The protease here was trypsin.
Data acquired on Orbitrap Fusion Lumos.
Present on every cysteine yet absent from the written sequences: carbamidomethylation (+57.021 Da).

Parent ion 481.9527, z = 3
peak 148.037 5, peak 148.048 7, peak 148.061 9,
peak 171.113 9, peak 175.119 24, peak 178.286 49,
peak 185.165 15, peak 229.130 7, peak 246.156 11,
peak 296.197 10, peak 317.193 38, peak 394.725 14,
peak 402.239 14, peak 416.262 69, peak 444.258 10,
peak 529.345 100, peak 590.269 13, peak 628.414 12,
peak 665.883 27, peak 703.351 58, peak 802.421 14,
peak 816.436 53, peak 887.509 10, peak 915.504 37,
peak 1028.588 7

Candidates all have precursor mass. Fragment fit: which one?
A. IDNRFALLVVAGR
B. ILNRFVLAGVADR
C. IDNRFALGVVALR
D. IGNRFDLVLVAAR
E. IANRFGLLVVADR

Answer: D
Matched ions (b and y): 3 for A, 2 for B, 2 for C, 12 for D and 2 for E.

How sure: 0.99
Labelled peaks: 171.113 b2 | 175.119 y1 | 229.130 y2-NH3 | 246.156 y2 | 317.193 y3 | 416.262 y4 | 444.258 y12+++ | 529.345 y5 | 628.414 y6 | 665.883 y12++ | 703.351 b6 | 816.436 b7 | 887.509 a8 | 915.504 b8 | 1028.588 b9